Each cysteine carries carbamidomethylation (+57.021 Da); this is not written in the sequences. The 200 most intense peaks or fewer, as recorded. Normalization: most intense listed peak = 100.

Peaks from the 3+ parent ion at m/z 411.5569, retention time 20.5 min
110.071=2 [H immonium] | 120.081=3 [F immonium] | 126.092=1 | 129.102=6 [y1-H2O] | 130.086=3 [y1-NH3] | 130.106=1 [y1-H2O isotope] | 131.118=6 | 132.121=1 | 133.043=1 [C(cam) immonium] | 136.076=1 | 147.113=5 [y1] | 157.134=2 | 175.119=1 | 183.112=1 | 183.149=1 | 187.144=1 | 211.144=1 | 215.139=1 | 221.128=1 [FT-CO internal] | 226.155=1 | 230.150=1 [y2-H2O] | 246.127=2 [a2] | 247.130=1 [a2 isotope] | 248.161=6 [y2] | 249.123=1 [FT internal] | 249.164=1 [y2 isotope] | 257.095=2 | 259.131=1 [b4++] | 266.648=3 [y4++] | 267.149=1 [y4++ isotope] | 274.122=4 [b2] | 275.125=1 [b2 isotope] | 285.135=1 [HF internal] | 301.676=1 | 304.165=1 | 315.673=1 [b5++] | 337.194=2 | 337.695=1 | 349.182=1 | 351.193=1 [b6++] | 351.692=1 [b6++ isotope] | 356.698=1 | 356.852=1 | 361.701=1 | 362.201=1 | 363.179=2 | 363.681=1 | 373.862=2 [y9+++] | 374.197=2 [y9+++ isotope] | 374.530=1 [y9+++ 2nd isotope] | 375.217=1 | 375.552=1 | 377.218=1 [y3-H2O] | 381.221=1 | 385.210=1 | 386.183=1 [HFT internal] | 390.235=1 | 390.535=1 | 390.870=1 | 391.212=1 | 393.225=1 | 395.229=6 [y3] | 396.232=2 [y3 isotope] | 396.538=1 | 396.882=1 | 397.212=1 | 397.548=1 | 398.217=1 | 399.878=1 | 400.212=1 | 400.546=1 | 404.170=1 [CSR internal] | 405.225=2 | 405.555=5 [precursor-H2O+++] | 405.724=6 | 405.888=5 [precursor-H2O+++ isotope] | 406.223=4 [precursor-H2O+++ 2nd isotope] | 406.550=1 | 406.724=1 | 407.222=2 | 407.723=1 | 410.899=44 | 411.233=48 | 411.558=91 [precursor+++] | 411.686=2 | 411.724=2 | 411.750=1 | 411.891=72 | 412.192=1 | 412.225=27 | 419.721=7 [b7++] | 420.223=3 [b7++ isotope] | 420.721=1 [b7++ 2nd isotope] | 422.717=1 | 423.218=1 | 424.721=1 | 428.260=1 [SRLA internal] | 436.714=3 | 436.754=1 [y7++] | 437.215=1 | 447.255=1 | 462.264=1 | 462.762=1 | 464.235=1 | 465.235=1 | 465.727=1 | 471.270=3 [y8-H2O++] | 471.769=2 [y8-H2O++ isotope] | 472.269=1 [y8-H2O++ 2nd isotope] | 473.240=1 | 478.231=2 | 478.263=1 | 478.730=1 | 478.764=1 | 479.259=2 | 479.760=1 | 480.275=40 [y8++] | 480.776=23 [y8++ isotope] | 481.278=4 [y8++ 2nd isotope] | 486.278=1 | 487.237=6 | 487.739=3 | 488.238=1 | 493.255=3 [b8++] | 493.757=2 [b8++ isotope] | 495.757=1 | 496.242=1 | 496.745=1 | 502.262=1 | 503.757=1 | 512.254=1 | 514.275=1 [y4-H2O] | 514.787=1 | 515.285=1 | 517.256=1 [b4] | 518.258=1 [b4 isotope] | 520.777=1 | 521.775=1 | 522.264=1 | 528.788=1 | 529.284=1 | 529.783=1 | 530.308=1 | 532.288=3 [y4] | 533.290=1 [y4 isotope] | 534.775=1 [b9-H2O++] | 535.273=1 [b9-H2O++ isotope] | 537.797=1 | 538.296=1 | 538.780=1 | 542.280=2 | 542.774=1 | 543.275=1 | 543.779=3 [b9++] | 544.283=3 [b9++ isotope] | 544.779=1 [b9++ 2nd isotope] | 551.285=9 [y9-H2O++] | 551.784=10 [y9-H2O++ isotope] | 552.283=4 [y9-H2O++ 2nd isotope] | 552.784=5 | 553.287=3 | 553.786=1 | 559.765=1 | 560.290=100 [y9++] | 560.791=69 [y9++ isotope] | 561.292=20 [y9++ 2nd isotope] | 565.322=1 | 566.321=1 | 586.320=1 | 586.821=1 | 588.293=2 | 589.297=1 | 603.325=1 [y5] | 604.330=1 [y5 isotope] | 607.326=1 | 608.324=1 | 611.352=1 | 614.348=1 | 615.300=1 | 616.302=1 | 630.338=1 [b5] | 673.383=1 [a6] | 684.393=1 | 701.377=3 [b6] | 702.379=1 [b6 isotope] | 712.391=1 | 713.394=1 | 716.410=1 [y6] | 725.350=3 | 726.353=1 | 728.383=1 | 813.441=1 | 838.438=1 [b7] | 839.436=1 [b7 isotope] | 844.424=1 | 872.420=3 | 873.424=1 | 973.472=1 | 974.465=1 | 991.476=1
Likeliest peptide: LCSRLAHFTK 99%
Modified residues: only the fixed ones; Elemental formula: C54H89N17O14S; Calculated monoisotopic mass: 1231.6496 Da; Mass error: -0.6 ppm; Matched intensity: 60%; Bonds covered: 9 of 9; Neutral mass: 1231.649 Da

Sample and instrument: MS2 fragmentation method: HCD. Material: synthetic peptides.